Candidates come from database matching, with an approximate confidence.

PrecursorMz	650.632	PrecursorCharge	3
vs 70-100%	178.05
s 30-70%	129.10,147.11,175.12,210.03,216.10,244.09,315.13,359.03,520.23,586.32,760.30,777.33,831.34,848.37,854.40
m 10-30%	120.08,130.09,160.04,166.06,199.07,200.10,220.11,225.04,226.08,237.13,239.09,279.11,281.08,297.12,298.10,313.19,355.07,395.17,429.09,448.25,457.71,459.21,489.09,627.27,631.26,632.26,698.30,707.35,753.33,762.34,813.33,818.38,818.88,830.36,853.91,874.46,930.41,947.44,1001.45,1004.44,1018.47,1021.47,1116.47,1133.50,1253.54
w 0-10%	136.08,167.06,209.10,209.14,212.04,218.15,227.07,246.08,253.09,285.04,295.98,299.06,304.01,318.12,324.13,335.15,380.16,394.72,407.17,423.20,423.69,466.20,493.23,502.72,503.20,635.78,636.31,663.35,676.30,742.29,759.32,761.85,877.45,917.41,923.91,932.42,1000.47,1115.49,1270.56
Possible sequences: no confident match
Neutral mass: 1948.874 Da

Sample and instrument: Species: Homo sapiens. Sample conditions: material: oocyte (single cell); time: germinal vesicle stage; treatment: none (immature). Digested with trypsin. Tandem mass spectra were obtained on Q Exactive HF by means of HCD fragmentation.